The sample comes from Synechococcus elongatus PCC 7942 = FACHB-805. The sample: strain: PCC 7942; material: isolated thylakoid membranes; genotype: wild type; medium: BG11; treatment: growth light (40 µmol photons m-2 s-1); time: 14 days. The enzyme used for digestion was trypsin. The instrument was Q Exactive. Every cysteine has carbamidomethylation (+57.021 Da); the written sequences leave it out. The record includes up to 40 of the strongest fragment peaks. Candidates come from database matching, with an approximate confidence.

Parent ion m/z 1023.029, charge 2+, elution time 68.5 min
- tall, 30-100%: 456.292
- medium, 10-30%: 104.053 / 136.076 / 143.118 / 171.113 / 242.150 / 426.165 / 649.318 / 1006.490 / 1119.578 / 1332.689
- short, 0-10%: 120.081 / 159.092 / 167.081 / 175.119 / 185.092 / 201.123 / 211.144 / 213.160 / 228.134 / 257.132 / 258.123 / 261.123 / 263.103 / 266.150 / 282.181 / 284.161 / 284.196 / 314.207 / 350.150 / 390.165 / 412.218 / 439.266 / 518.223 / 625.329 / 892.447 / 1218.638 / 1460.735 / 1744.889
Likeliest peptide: AVMPSVQNVLNGTYDPLAR [99%]
Modifications: none
Matched intensity: 73%
Cleavages seen: 9 of 18
Protein: Protein SphX (sphX, P39665)
Neutral mass: 2044.043 Da
Peak labels: 456.292: y4, 1119.578: y10, 171.113: b2, 136.076: imm. Y, 104.053: imm. M, 143.118: a2, 1332.689: y12, 1006.490: y9, 175.119: y1, 892.447: y8, 266.150: internal PSV-H2O, 167.081: internal PS-H2O, 1460.735: y13, 185.092: internal PS, 1218.638: y11, 412.218: internal PSVQ, 625.329: internal PSVQNV, 213.160: internal VL, 439.266: y4-NH3, 211.144: internal PL, 284.161: internal PSV, 228.134: internal VQ, 282.181: internal PLA